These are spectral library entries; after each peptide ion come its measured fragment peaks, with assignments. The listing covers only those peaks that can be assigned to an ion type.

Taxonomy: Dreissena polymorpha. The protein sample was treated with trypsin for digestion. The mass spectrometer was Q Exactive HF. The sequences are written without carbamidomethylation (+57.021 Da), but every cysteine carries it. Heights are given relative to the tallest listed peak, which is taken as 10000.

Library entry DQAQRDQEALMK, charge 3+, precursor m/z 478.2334
104.053 4931 <M immonium>
129.102 6947 <y1-18>
130.086 6854 <y1-17>
147.113 10000 <y1>
226.082 2091 <b2-18>
227.066 3254 <b2-17>
244.092 5096 <b2>
260.143 1577 <y2-18>
278.153 8146 <y2>
391.236 2215 <y3>
462.273 2364 <y4>
471.229 1296 <int. AQRD>
559.783 2127 <y9^2>
595.303 4986 <y10^2>
Confidence: near certain, 99%

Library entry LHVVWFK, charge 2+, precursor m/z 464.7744
72.081 3486 <V immonium>
84.081 5112 <K-17 immonium>
86.097 7593 <L/I immonium>
110.072 6040 <H immonium>
120.081 6719 <F immonium>
129.102 6416 <y1-18>
130.086 4900 <y1-17>
147.113 5913 <y1>
159.091 5347 <W immonium>
209.141 1760 <int. HV-28>
223.154 3262 <a2>
237.135 2512 <int. HV>
251.150 10000 <b2>
286.156 771 <int. VW>
294.182 4988 <y2>
318.190 687 <b5^2>
336.203 1732 <int. HVV>
350.219 3582 <b3>
385.224 597 <int. VVW>
408.232 6025 <y6^2>
449.289 712 <b4>
480.260 2426 <y3>
522.280 782 <int. HVVW>
579.327 2864 <y4>
678.403 3098 <y5>
Confidence: near certain, 99%

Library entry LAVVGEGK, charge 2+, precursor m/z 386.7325
72.081 3501 <V immonium>
84.081 576 <K-17 immonium>
86.097 10000 <L/I immonium>
129.102 1331 <y1-18>
130.086 241 <y1-17>
143.118 397 <int. AV-28>
147.113 445 <y1>
157.133 4260 <a2>
159.077 352 <int. GE-28>
171.113 474 <int. AV>
171.149 1249 <int. VV-28>
185.128 3599 <b2>
186.122 591 <y2-18>
187.071 290 <int. GE>
199.144 688 <int. VV>
204.134 3262 <y2>
244.093 283 <int. GEG>
256.165 251 <int. VVG>
284.197 326 <b3>
286.138 363 <int. VGE>
315.166 565 <y3-18>
333.177 384 <y3>
343.160 331 <int. VGEG>
390.198 3569 <y4>
471.255 211 <y5-18>
489.266 2534 <y5>
588.335 1371 <y6>
659.374 593 <y7>
Confidence: near certain, 99%

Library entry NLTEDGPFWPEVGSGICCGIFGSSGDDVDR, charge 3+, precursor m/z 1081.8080
227.103 2211 <int. PE>
228.134 1184 <b2>
290.143 866 <y2>
301.150 1300 <int. VGSG>
326.172 1680 <int. PEV>
378.089 1202 <int. CCG>
389.216 3406 <y3>
491.173 487 <int. GICC>
504.241 5474 <y4>
619.267 1052 <y5>
676.295 2062 <y6>
763.322 2891 <y7>
850.357 2264 <y8>
874.399 906 <b8>
907.374 7217 <y9>
1042.464 1139 <b9-18>
1043.456 1266 <b9-17>
1054.444 10000 <y10>
1060.476 2113 <b9>
1092.457 476 <y21^2>
1167.535 956 <y11>
1224.551 2477 <y12>
1384.574 2185 <y13>
1544.611 2856 <y14>
1657.721 424 <y15>
1714.686 498 <y16>
1858.775 1570 <y18>
Confidence: near certain, 99%

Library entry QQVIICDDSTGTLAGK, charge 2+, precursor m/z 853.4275
129.066 1382 <int. AG>
129.102 4016 <y1-18>
147.113 656 <y1>
204.134 2710 <y2>
239.114 4832 <b2-18>
240.097 5835 <b2-17>
257.124 4768 <b2>
275.171 2603 <y3>
338.182 3374 <b3-18>
339.166 10000 <b3-17>
356.191 3904 <b3>
388.255 1218 <y4>
451.268 2803 <b4-18>
452.251 2920 <b4-17>
469.277 1017 <b4>
489.305 610 <y5>
546.326 1678 <y6>
564.350 671 <b5-18>
647.369 632 <y7>
734.406 2316 <y8>
844.422 1703 <precursor-18^2>
849.432 1522 <y9>
1107.462 552 <y11-17>
1124.488 6836 <y11>
1237.574 5337 <y12>
1350.656 2595 <y13>
1449.723 1566 <y14>
Confidence: near certain, 99%